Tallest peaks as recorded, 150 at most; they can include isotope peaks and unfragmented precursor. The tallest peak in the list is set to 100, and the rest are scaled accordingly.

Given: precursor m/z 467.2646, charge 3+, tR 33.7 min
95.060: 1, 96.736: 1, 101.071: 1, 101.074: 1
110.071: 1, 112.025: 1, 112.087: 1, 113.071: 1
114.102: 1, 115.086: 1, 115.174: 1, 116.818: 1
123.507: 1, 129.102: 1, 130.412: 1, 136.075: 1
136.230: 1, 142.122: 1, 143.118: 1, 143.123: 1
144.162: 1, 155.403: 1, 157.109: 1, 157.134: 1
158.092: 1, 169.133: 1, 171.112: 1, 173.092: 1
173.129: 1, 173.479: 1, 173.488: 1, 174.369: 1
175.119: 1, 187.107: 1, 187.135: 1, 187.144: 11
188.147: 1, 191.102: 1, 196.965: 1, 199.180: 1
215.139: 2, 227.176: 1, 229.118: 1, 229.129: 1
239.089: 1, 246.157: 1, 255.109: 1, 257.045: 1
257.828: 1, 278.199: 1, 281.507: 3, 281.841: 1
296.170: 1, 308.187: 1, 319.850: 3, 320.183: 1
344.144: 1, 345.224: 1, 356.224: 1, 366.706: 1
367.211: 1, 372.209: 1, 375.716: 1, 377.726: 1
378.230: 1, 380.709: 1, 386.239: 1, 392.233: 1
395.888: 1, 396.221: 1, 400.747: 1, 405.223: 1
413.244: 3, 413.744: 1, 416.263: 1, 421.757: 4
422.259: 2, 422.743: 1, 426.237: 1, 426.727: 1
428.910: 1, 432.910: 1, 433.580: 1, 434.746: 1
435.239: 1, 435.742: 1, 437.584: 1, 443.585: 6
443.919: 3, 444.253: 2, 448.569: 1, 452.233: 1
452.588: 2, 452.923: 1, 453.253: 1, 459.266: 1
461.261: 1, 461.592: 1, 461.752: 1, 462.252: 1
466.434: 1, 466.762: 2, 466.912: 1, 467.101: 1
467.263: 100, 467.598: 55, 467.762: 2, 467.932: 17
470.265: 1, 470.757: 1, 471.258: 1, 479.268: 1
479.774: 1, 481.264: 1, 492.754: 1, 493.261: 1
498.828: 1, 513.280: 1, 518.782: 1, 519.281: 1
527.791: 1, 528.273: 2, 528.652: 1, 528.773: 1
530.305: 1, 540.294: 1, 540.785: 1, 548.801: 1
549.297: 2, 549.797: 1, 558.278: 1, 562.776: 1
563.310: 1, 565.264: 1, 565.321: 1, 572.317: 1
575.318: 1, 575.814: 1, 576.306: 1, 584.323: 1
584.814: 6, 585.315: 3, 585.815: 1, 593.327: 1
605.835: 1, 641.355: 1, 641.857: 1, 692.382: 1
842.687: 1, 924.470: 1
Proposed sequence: TLLDDRRNAVRA (99%)
PTMs: none
Cleavages seen: 8 of 11
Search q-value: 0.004
Protein: General vesicular transport factor p115 (USO1, O60763)
Position in protein: 34-45
Protein's organism: Homo sapiens
Matched peaks:
ion	m/z
y2 +RA	246.157
y3 +V	345.224
y4 +A	416.263
y5 +N	530.305
y7++ +RR	421.757
y8++ +D	479.268
y10++ +LD	593.327
y10+++	395.888
y11+++ +L	433.580
b2 +TL	215.139
b5 +LDD	558.278
y2-NH3	229.129
y5-NH3	513.280
y7-NH3++	413.244
y8-H2O++	470.265
y8-NH3++	470.757
y10-H2O++	584.323
y10-NH3++	584.814
y11-NH3++	641.355
b9-H2O++	519.281
a2	187.144
parent-H2O+++	461.261
parent+++	467.263
int. AV-CO	143.118
int. AV	171.112
int. LL-CO	199.180
int. LL	227.176
int. LD	229.118
int. LDD	344.144
imm. R-NH3	112.087
a2 iso1	188.147
y10+++ iso1	396.221
y7-NH3++ iso1	413.744
y7++ iso1	422.259
parent-H2O+++ iso1	461.592
parent+++ iso1	467.598
parent+++ iso2	467.932
y8-NH3++ iso1	471.258
y8++ iso1	479.774
y10-NH3++ iso1	585.315
y10-NH3++ iso2	585.815
y11-NH3++ iso1	641.857

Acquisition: The sample was sourced from Homo sapiens. Experimental condition: run type: fraction series; strain: SK-N-MC expressing HLA-A*02:01; material: cells; health: Ewing sarcoma; treatment: interferon gamma; dose: 100 IU/mL; time: 24 h; extract: HLA class I peptides (bb7.2 immunoprecipitation); fraction: 4. Keep in mind that nobody digested this sample with a protease before measuring it. Setup: Orbitrap Fusion, HCD.